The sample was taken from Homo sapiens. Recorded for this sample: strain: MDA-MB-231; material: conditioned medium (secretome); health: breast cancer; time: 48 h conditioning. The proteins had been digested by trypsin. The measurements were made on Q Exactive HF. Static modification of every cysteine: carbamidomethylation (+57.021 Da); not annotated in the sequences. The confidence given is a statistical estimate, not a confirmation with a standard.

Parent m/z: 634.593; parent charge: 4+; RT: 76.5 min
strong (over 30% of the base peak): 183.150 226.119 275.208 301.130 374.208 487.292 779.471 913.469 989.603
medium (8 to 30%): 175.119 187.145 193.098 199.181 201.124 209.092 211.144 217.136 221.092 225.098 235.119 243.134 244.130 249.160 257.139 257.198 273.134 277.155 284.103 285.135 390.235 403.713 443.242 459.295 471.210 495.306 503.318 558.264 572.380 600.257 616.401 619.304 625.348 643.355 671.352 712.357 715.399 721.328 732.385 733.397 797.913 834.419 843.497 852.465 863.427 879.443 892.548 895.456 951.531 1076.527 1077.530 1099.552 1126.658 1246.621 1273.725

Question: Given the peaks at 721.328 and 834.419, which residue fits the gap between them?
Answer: The spacing comes out at 113.091. That corresponds to leucine or isoleucine (L/I), residue mass 113.084.

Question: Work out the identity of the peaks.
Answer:
275.21 → y2 +KK
390.24 → y3 +D
503.32 → y4 +L
616.40 → y5 +L
779.47 → y6 +Y
892.55 → y7 +L
989.60 → y8 +P
495.31 → y8++
1126.66 → y9 +H
1273.73 → y10 +F
951.53 → y15++
221.09 → b2 +YG
721.33 → b6
834.42 → b7 +L
1076.53 → b9 +LE
257.20 → y2-H2O
193.10 → a2
374.21 → internal PLY
487.29 → internal PLYL
600.26 → internal EWFH
715.40 → internal PLYLLD
1077.53 → b9 isotope

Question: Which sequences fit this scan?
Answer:
1. YGLYHSLLEWFHPLYLLDKK	0.99

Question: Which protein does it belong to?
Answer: Tissue alpha-L-fucosidase (FUCA1, P04066), residues 179 to 198.